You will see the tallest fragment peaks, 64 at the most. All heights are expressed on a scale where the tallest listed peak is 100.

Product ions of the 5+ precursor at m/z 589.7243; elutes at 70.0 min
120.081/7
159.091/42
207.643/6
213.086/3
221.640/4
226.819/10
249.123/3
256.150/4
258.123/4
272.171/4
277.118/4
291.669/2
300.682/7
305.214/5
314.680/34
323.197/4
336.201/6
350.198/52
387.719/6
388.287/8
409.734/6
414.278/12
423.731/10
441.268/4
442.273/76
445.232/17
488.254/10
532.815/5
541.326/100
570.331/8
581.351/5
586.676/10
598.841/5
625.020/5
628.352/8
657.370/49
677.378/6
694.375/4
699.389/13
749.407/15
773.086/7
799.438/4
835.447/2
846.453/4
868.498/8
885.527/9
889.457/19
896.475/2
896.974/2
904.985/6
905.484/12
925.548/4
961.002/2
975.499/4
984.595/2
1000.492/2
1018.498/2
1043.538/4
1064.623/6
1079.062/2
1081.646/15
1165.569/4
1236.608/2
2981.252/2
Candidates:
1. (+304.21)-HWAFEPDK(+304.21)EDPVSSLGIRPR (0.99)
Elemental formula: C121[13C]14H208N32[15N]4O37 | Calculated mass: 2943.5852 Da | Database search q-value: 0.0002 | Order not fixed by the main ion series: K8-E9, S13-R18, P19-R20
What each peak is: 272.17: y2 | 885.53: y8 | 984.60: y9 | 1081.65: y10 | 541.33: y10++ | 598.84: y11++ | 586.68: y13+++ | 625.02: y14+++ | 657.37: y15+++ | 749.41: y17+++ | 773.09: y18+++ | 442.27: b1 | 221.64: b1++ | 628.35: b2 | 314.68: b2++ | 699.39: b3 | 350.20: b3++ | 846.45: b4 | 423.73: b4++ | 975.50: b5 | 488.25: b5++ | 581.35: y5-NH3 | 868.50: y8-NH3 | 1064.62: y10-NH3 | 532.82: y10-NH3++ | 414.28: a1 | 213.09: internal PD | 249.12: internal FE-CO | 258.12: internal WA | 277.12: internal FE | 677.38: internal DK(+304.21)E | 889.46: internal PDK(+304.21)ED | 120.08: immonium F | 159.09: immonium W | 305.21: cleaved tag

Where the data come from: The sample was digested using trypsin. Acquired on Orbitrap Fusion Lumos.